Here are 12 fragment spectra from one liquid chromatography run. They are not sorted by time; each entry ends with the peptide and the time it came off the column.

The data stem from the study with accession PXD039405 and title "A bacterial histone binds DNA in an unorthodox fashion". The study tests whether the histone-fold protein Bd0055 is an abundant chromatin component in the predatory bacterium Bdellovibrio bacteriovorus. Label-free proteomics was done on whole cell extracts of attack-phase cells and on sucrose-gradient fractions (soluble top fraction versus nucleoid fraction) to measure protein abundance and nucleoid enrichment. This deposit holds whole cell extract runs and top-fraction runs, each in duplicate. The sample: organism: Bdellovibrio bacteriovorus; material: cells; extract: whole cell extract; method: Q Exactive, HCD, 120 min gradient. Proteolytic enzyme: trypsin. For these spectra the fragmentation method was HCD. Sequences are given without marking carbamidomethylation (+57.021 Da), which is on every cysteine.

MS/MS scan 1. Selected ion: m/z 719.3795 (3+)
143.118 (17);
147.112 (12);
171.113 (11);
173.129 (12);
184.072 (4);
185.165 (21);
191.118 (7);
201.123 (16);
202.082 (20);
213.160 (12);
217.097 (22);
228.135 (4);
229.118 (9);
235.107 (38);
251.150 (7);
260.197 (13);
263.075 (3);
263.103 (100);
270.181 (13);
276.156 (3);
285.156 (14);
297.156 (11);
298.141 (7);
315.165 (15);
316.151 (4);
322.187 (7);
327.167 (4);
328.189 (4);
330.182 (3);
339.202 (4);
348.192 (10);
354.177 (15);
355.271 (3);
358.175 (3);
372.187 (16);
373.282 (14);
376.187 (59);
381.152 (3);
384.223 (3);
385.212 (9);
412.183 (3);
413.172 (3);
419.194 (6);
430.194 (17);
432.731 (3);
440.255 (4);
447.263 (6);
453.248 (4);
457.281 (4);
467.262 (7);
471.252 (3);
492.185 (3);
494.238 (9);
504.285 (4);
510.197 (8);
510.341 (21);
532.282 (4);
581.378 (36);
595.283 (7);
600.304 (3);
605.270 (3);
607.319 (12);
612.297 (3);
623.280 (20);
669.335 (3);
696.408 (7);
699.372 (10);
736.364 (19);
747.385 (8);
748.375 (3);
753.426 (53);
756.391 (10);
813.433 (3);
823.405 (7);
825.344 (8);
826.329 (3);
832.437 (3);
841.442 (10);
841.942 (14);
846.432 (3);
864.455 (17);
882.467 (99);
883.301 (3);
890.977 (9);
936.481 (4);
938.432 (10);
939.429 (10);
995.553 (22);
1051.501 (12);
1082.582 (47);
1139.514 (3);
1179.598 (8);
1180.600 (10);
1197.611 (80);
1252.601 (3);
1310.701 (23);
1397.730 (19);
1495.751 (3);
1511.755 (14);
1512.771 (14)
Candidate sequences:
1) FDIVGINSLDSIEGDAHLLK: very high, 99%
Annotated peaks: internal GI-CO = 143.118, y1 = 147.112, internal GI = 171.113, internal SL-CO = 173.129, internal NS-H2O = 184.072, internal IV-CO = 185.165, internal SL = 201.123, internal NS = 202.082, internal IV = 213.160, internal IN = 228.135, internal DI = 229.118, a2 = 235.107, internal HL = 251.150, y2 = 260.197, b2 = 263.103, internal IVG = 270.181, internal GIN = 285.156, internal INS-H2O = 297.156, internal SLD-H2O = 298.141, internal INS = 315.165, internal SLD = 316.151, internal AHL = 322.187, internal DIV = 328.189, a3 = 348.192, y3-H2O = 355.271, b3-H2O = 358.175, internal GINS = 372.187, y3 = 373.282, b3 = 376.187, internal GDAH = 381.152, internal VGIN = 384.223, internal NSLD = 430.194, y8-H2O++ = 432.731, a5 = 504.285, y4 = 510.341, b5 = 532.282, y5 = 581.378, y6 = 696.408, y13++ = 699.372, y14-H2O++ = 747.385, y7 = 753.426, y14++ = 756.391, y16-H2O++ = 832.437, y16++ = 841.442, y16++ iso1 = 841.942, b8 = 846.432, y8-H2O = 864.455, y8 = 882.467, y17++ = 890.977, y9 = 995.553, y10 = 1082.582, y11-H2O = 1179.598, y11-H2O iso1 = 1180.600, y11 = 1197.611, y12 = 1310.701, y13 = 1397.730
Recorded at 129.1 min

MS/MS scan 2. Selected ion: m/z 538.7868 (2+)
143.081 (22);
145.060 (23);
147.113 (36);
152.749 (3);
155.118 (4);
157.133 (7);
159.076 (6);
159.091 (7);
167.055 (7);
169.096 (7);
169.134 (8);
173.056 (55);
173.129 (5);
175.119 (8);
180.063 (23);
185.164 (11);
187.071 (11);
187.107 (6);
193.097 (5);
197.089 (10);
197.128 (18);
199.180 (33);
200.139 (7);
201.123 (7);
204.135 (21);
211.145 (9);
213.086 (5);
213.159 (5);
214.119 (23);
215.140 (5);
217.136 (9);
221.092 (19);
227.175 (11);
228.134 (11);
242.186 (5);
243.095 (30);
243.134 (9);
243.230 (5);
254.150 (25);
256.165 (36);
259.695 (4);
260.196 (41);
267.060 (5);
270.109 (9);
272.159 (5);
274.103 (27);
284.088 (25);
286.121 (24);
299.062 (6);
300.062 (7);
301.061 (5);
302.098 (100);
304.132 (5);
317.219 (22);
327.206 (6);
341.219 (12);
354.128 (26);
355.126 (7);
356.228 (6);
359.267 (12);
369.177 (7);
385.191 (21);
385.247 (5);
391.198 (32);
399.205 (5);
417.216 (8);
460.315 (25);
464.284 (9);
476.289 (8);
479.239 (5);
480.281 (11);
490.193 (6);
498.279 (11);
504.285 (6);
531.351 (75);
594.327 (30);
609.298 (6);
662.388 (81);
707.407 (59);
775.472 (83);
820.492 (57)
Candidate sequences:
1) DGELMATVLK: very high, 99%
Annotated peaks: a2 = 145.060, y1 = 147.113, b2 = 173.056, y2-H2O = 242.186, internal ATV-H2O = 254.150, y2 = 260.196, internal ATV = 272.159, a3 = 274.103, b3-H2O = 284.088, internal MAT-H2O = 286.121, b3 = 302.098, internal MAT = 304.132, y3 = 359.267, internal ATVL = 385.247, internal LMAT = 417.216, y4 = 460.315, y5 = 531.351, y6 = 662.388, y7 = 775.472
Another precursor seems to contribute: AAILINYLGK (2+, m/z 538.33): b2 = 143.081, y2 = 204.135, b3 = 256.165, y3 = 317.219, y4 = 480.281, y5 = 594.327, y6 = 707.407, y7 = 820.492
Recorded at 109.4 min

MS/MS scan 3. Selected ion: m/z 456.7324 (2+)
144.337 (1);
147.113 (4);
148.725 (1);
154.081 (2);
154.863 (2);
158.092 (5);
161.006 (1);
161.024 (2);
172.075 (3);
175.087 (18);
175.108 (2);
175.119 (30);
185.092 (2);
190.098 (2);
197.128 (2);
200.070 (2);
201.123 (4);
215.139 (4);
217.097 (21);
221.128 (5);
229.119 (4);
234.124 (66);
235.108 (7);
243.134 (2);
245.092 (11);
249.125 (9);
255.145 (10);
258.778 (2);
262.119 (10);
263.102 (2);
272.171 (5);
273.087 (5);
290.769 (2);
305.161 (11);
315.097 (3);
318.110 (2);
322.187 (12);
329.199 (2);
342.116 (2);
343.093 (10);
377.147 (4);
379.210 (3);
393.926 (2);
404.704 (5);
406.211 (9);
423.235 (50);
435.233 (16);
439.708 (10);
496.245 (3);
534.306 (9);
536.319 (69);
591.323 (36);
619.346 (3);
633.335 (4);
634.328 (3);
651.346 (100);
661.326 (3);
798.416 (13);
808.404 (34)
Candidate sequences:
1) NFDITFR: very high, 99%
Annotated peaks: y1-NH3 = 158.092, y1 = 175.119, internal IT-H2O = 197.128, internal DI-CO = 201.123, internal IT = 215.139, internal TF-CO = 221.128, internal DI = 229.119, a2 = 234.124, internal FD-CO = 235.108, b2-NH3 = 245.092, internal TF = 249.125, b2 = 262.119, internal FD = 263.102, y2-NH3 = 305.161, y2 = 322.187, b3 = 377.147, y3-NH3 = 406.211, y3 = 423.235, y4 = 536.319, y5-H2O = 633.335, y5 = 651.346, y6 = 798.416
Recorded at 102.0 min

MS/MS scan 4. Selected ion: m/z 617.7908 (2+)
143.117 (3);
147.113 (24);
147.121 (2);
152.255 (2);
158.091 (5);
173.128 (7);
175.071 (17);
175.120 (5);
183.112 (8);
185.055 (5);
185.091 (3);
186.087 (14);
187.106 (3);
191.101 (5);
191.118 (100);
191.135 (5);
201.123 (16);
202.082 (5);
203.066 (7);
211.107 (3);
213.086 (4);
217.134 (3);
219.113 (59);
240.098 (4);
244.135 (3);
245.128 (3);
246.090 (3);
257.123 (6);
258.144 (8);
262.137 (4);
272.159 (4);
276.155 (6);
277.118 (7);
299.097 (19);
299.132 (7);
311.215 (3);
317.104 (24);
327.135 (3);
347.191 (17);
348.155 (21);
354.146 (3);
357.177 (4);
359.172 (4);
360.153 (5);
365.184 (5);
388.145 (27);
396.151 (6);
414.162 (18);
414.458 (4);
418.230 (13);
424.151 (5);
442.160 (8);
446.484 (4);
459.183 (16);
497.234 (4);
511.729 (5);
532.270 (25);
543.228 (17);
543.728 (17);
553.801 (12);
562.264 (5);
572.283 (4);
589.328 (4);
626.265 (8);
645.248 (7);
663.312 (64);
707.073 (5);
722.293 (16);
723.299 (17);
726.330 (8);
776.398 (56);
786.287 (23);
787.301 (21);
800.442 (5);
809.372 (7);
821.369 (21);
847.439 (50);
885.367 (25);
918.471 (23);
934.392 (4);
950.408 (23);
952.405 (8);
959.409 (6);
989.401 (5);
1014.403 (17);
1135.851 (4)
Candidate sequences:
1) DSNAAIMNAAEK: very high, 99%
Annotated peaks: y1 = 147.113, a2 = 175.071, b2-H2O = 185.055, b2 = 203.066, internal NAA = 257.123, y2-H2O = 258.144, y2 = 276.155, b3-H2O = 299.097, b3 = 317.104, y3 = 347.191, internal IMN = 359.172, a4 = 360.153, b4 = 388.145, y4 = 418.230, b5-NH3 = 442.160, b5 = 459.183, y5 = 532.270, y6 = 663.312, y7 = 776.398, y8 = 847.439, y9 = 918.471
Another precursor seems to contribute: AFEVCNM(+15.99)SMK (2+, m/z 616.76): b2 = 219.113, b3 = 348.155, y3 = 365.184, y5 = 626.265, y7 = 885.367, y8 = 1014.403
Recorded at 64.1 min

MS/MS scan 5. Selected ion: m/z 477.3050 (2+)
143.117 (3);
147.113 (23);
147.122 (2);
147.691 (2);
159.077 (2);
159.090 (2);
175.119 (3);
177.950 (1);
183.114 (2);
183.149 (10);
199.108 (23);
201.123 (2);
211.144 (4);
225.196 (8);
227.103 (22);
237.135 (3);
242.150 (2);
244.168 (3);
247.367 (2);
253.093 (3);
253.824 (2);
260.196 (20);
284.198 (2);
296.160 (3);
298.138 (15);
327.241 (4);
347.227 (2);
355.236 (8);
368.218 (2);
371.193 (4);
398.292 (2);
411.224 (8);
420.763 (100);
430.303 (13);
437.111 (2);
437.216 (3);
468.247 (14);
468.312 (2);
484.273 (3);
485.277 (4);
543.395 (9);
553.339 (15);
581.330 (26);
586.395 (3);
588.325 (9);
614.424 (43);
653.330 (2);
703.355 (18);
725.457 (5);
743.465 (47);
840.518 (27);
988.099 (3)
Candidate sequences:
1) LPEALGILK: very high, 99%
Annotated peaks: y1 = 147.113, a2 = 183.149, internal PE-CO = 199.108, b2 = 211.144, internal PE = 227.103, internal ALG = 242.150, y2 = 260.196, internal LGI = 284.198, internal PEA = 298.138, internal ALGI = 355.236, internal EALG = 371.193, b4 = 411.224, y8++ = 420.763, y4 = 430.303, internal PEALG = 468.247, b6 = 581.330, y6 = 614.424, y7-H2O = 725.457, y7 = 743.465, y8 = 840.518
Recorded at 106.8 min

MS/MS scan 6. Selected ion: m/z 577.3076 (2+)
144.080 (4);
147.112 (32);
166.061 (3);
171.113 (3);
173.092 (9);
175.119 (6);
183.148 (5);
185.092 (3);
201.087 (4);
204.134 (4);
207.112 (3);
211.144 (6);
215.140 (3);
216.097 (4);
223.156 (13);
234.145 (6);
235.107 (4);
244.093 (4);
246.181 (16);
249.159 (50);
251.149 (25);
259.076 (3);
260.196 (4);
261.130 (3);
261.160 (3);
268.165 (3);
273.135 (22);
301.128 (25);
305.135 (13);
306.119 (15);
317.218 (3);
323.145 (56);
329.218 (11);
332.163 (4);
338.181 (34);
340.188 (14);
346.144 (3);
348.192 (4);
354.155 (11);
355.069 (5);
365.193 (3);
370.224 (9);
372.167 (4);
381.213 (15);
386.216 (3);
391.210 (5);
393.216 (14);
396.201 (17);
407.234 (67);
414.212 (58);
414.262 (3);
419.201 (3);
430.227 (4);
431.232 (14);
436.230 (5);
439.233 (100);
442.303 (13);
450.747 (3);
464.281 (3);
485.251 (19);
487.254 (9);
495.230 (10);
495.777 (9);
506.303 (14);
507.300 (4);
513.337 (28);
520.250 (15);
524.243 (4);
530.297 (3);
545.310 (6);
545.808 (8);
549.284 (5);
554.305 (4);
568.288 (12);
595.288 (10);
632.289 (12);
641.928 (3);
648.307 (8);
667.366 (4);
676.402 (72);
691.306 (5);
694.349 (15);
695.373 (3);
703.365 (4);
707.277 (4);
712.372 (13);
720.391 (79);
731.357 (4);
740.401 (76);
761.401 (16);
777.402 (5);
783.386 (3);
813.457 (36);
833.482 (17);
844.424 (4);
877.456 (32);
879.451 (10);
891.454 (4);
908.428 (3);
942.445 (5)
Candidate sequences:
1) YLHYALM(+15.99)VK: very high, 99%
Annotated peaks: y1 = 147.112, y2 = 246.181, a2 = 249.159, y3-CH4SO = 329.218, internal ALM(+15.99) = 332.163, internal YAL = 348.192, internal HYA = 372.167, a3 = 386.216, y3 = 393.216, b3-H2O = 396.201, y7-CH4SO++ = 407.234, b3 = 414.212, internal ALM(+15.99)V = 431.232, y7++ = 439.233, y4-CH4SO = 442.303, internal LHYA = 485.251, y8-NH3++ = 487.254, internal YALM(+15.99) = 495.230, y8++ = 495.777, y4 = 506.303, y5-CH4SO = 513.337, precursor-CH4SO++ = 545.310, b5 = 648.307, y6-CH4SO = 676.402, y6 = 740.401, b6 = 761.401, y7-CH4SO = 813.457, y7 = 877.456, b7 = 908.428
Recorded at 67.0 min

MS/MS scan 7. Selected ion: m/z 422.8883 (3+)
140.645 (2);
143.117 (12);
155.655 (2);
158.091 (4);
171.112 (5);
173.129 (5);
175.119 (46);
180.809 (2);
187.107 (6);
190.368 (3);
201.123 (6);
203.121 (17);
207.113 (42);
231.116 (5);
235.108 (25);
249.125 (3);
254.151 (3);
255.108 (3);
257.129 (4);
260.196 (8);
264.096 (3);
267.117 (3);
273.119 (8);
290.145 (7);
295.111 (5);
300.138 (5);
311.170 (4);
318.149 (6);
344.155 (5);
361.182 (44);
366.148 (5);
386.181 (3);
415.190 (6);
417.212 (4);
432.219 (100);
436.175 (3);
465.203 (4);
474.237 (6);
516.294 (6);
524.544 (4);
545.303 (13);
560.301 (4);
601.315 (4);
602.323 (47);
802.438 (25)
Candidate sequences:
1) AYMVSLGIAADR: very high, 99%
Annotated peaks: internal LG-CO = 143.117, y1-NH3 = 158.091, internal LG = 171.112, internal SL-CO = 173.129, y1 = 175.119, internal VS = 187.107, internal SL = 201.123, internal MV-CO = 203.121, a2 = 207.113, internal MV = 231.116, b2 = 235.108, internal YM-CO = 267.117, y2-NH3 = 273.119, y2 = 290.145, internal YM = 295.111, internal MVS-H2O = 300.138, internal MVS = 318.149, y3-NH3 = 344.155, y3 = 361.182, b3 = 366.148, y4-NH3 = 415.190, precursor-NH3+++ = 417.212, y4 = 432.219, y5 = 545.303, y6 = 602.323, y8 = 802.438
Recorded at 105.5 min

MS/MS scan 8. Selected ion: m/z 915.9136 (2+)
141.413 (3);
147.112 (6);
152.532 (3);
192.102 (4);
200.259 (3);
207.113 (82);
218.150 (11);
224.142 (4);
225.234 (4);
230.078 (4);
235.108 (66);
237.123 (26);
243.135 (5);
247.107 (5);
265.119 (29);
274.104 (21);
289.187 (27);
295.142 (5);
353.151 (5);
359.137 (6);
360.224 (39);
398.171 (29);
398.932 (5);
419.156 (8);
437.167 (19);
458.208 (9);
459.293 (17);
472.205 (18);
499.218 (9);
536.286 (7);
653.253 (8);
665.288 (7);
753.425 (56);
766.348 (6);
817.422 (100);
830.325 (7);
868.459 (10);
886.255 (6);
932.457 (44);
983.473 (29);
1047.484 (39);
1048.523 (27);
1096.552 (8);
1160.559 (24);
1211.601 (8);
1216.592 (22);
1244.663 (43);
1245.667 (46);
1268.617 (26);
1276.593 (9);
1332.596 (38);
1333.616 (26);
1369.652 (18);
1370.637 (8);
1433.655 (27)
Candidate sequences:
1) SFYTGDLDDPNM(+15.99)VAAAK: very high, 99%
Annotated peaks: y1 = 147.112, a2 = 207.113, y2 = 218.150, b2 = 235.108, internal YT-CO = 237.123, internal YT-H2O = 247.107, internal YT = 265.119, internal TGD = 274.104, y3 = 289.187, internal PNM(+15.99) = 359.137, y4 = 360.224, b3 = 398.171, internal YTGD = 437.167, internal PNM(+15.99)V = 458.208, y5 = 459.293, b4 = 499.218, b6-H2O = 653.253, y8-CH4SO = 753.425, b7-H2O = 766.348, y8 = 817.422, y9 = 932.457, y10-CH4SO = 983.473, y10 = 1047.484, y11 = 1160.559, y13-CH4SO = 1268.617, y13 = 1332.596, y14-CH4SO = 1369.652, y14 = 1433.655
Recorded at 98.0 min

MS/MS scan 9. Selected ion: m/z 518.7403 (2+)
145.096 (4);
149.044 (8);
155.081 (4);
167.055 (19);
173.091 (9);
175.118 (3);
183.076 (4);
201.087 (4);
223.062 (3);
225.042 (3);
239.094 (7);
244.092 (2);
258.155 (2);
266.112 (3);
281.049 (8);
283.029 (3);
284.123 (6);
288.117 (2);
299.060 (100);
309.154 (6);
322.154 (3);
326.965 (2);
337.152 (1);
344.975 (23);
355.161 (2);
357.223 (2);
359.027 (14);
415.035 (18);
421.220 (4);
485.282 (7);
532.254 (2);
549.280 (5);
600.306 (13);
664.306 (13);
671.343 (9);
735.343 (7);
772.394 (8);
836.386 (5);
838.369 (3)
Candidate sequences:
1) EATADQVM(+15.99)R: very high, 99%
Annotated peaks: a2 = 173.091, y1 = 175.118, b2-H2O = 183.076, b2 = 201.087, y2-CH4SO = 258.155, b3-H2O = 284.123, y2 = 322.154, b4-H2O = 355.161, y3-CH4SO = 357.223, y3 = 421.220, y4-CH4SO = 485.282, y4-NH3 = 532.254, y4 = 549.280, y5-CH4SO = 600.306, y5 = 664.306, y6-CH4SO = 671.343, y6 = 735.343, y7-CH4SO = 772.394, y7 = 836.386
Recorded at 34.5 min

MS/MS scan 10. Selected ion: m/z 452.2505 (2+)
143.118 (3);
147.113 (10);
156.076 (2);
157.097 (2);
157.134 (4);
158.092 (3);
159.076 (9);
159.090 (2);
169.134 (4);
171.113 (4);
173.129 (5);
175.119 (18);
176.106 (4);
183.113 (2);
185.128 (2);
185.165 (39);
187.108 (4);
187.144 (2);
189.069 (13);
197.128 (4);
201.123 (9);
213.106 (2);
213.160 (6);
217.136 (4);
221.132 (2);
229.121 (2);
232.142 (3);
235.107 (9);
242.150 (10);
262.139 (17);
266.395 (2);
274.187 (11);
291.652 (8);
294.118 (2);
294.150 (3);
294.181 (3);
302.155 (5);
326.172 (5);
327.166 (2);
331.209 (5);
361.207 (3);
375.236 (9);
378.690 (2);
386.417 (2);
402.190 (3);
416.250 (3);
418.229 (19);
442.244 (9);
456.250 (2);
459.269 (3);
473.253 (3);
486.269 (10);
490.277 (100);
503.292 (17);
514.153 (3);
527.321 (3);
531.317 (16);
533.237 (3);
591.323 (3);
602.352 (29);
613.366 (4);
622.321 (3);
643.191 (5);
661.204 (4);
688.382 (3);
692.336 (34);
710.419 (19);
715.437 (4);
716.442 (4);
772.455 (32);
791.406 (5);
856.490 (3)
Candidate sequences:
1) MGIALGVDK: very high, 99%
Annotated peaks: y1 = 147.113, b2 = 189.069, internal GIA = 242.150, y2 = 262.139, b3 = 302.155, y3 = 361.207, y4 = 418.229, b5 = 486.269, y5 = 531.317, y6 = 602.352, y7 = 715.437, y8 = 772.455
Recorded at 82.6 min

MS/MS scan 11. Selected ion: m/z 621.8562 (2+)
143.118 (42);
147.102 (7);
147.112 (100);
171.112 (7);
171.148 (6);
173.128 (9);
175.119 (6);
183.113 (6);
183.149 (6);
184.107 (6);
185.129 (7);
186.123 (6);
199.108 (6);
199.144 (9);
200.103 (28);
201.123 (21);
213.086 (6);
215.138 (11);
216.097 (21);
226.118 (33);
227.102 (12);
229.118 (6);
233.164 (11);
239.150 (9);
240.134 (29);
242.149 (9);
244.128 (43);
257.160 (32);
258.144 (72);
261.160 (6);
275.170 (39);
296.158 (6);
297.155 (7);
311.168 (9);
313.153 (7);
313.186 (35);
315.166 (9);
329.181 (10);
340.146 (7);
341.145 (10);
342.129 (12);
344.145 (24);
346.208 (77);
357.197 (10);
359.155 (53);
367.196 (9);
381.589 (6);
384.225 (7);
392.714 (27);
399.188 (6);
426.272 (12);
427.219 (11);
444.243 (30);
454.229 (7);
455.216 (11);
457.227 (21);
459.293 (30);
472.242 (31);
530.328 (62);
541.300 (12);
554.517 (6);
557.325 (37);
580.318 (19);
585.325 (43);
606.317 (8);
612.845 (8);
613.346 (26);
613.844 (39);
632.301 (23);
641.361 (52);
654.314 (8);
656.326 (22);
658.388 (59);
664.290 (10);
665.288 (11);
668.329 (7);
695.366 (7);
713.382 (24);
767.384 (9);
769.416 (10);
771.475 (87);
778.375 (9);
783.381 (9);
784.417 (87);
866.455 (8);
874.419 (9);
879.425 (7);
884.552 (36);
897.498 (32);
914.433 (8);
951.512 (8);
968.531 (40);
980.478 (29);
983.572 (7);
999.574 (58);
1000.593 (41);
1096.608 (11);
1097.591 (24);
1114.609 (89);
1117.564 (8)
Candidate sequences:
1) KDDLIQALAQK: very high, 99%
Annotated peaks: y1 = 147.112, internal AL = 185.129, internal QA = 200.103, internal DL-CO = 201.123, b2-H2O = 226.118, b2-NH3 = 227.102, internal DL = 229.118, internal IQ = 242.149, b2 = 244.128, y2-H2O = 257.160, y2-NH3 = 258.144, y2 = 275.170, internal IQA = 313.186, y3-NH3 = 329.181, b3-H2O = 341.145, b3-NH3 = 342.129, internal DDL = 344.145, y3 = 346.208, b6++ = 357.197, b3 = 359.155, internal QALA = 384.225, b7++ = 392.714, internal LIQA = 426.272, a4 = 444.243, b4-H2O = 454.229, b4-NH3 = 455.216, internal DDLI = 457.227, y4 = 459.293, b4 = 472.242, y5 = 530.328, a5 = 557.325, b5 = 585.325, precursor-H2O++ = 612.845, precursor-NH3++ = 613.346, precursor-NH3++ iso1 = 613.844, y6-NH3 = 641.361, y6 = 658.388, b6-H2O = 695.366, b6 = 713.382, b7-NH3 = 767.384, y7 = 771.475, b7 = 784.417, y8 = 884.552, b8 = 897.498, b9-NH3 = 951.512, b9 = 968.531, y9 = 999.574, b10 = 1096.608, y10-NH3 = 1097.591, y10 = 1114.609
Recorded at 81.2 min

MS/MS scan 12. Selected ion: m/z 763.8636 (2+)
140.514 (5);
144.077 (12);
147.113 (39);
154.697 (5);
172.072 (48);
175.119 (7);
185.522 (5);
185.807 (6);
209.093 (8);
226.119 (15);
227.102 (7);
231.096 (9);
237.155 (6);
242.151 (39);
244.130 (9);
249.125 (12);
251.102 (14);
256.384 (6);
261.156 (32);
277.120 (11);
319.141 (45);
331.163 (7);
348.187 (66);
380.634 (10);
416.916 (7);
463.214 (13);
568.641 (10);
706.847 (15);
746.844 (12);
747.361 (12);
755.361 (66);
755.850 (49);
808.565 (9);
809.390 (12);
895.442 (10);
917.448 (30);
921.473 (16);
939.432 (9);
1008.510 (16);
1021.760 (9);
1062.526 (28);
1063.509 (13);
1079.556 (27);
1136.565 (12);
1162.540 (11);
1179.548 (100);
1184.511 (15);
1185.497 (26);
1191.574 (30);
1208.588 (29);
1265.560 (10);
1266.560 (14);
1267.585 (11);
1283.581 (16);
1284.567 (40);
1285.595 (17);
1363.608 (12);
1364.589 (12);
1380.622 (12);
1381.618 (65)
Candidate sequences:
1) NGFEALREFDSNK: very high, 99%
Annotated peaks: a2 = 144.077, y1 = 147.113, b2 = 172.072, y2-NH3 = 244.130, internal FE-CO = 249.125, y2 = 261.156, internal FE = 277.120, b3 = 319.141, y3-NH3 = 331.163, y3 = 348.187, y4 = 463.214, y12++ = 706.847, precursor-NH3++ = 755.361, y7 = 895.442, b8 = 917.448, y8 = 1008.510, y9-NH3 = 1062.526, y9 = 1079.556, b10 = 1179.548, y10-NH3 = 1191.574, y10 = 1208.588, b11 = 1266.560, b12-NH3 = 1363.608, b12 = 1380.622
Recorded at 88.1 min